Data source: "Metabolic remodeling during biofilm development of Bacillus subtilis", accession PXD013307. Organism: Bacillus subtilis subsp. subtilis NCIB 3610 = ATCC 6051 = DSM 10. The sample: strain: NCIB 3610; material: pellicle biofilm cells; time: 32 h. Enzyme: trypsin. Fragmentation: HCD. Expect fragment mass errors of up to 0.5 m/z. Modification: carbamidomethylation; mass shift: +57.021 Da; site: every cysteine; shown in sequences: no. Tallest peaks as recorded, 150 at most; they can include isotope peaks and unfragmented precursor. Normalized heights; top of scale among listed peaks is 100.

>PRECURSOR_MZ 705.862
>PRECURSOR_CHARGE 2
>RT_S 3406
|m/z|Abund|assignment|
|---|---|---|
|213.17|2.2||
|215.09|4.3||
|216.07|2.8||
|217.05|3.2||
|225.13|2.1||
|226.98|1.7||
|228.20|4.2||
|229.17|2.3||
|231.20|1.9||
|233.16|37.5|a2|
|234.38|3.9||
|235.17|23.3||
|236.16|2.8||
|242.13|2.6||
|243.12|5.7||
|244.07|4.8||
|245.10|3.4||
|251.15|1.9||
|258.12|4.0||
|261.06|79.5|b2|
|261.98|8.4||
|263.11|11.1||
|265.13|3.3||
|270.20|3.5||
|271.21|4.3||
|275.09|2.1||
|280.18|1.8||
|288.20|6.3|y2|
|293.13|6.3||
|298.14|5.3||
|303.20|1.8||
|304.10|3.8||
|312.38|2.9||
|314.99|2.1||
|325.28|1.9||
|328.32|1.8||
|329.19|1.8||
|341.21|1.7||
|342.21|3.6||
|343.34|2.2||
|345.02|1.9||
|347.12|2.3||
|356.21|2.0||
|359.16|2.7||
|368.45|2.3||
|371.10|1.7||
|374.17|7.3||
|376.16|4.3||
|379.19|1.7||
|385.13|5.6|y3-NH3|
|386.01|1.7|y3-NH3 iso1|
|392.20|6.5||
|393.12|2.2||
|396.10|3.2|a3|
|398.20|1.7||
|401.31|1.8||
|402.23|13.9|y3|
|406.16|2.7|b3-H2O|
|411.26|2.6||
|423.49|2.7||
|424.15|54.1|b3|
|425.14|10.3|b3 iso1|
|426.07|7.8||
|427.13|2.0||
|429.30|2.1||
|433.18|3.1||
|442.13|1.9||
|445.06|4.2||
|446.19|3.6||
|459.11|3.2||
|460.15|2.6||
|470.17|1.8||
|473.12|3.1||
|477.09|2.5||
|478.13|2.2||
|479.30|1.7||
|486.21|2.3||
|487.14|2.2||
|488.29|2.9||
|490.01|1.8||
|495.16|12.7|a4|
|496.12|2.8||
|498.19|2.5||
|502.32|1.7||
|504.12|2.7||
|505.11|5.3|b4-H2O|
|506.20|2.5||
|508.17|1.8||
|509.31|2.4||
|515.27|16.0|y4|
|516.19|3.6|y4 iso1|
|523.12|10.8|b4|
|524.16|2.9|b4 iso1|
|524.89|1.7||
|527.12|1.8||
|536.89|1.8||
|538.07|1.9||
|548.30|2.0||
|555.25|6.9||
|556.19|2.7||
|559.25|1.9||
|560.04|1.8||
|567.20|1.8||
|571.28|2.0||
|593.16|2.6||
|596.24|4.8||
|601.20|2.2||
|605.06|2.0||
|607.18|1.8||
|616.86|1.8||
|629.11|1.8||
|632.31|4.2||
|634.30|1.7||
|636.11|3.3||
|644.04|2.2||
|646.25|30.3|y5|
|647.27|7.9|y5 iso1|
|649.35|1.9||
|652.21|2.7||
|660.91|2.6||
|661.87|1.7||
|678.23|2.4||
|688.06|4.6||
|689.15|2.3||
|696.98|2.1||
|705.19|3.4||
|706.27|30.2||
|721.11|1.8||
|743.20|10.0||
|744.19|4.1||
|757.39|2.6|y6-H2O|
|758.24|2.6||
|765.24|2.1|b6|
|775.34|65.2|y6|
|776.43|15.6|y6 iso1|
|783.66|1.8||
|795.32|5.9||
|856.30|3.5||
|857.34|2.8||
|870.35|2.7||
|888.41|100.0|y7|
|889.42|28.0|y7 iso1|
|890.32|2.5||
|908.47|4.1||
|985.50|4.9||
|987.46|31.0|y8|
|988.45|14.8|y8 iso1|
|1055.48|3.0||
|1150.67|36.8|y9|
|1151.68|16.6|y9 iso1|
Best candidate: MEYVIEMLNIR
Confidence: 99%
Mods: none; Formula: C62H103N15O18S2; Calculated mass: 1409.7047 Da; Explained intensity: 60%; Bonds covered: 8 of 10; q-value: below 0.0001; Protein match: Guanosine import ATP-binding protein NupO (nupO, O05253); Position in protein: 1-11; Protein's organism: Bacillus subtilis; Observed mass: 1409.709 Da; Order taken from the database: M1-E2, I10-R11